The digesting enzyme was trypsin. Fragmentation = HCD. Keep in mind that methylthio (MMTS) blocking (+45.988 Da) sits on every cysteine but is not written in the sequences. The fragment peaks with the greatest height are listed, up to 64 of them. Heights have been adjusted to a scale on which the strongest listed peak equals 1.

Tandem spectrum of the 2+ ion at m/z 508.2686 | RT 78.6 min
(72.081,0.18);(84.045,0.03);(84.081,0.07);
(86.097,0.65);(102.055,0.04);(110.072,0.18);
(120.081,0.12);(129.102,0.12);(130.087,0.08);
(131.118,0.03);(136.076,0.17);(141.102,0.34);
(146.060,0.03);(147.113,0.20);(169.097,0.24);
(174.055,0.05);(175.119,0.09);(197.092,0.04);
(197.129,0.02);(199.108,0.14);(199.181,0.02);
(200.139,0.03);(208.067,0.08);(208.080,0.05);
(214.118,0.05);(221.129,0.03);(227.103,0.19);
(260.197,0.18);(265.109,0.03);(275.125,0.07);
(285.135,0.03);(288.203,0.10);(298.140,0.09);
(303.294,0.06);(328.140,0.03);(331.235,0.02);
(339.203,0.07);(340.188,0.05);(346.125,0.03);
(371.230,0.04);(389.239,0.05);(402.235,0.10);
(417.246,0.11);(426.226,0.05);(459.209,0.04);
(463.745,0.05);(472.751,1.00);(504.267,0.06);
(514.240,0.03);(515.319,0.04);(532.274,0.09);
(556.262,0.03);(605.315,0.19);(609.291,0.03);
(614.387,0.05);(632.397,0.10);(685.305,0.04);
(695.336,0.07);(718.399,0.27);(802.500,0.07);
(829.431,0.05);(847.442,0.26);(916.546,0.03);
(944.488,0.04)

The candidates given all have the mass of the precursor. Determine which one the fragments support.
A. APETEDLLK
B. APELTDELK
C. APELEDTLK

(B)
Matched b and y ions per candidate: 8 for A, 11 for B and 9 for C.

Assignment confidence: confident
Labelled peaks: {"imm E-H2O": 84.045, "imm K-NH3": 84.081, "imm L/I": 86.097, "imm E": 102.055, "y1-H2O": 129.102, "y1-NH3": 130.087, "a2": 141.102, "y1": 147.113, "b2": 169.097, "PE-CO internal": 199.108, "PE internal": 227.103, "y2": 260.197, "b3": 298.140, "PEL internal": 340.188, "TDE internal": 346.125, "y3-H2O": 371.230, "y3": 389.239, "ELTD internal": 459.209, "y8-H2O^2": 463.745, "y8^2": 472.751, "y4": 504.267, "PELTD internal": 556.262, "y5": 605.315, "b6-H2O": 609.291, "PELTDE internal": 685.305, "y6": 718.399, "y7-H2O": 829.431, "y7": 847.442, "y8": 944.488}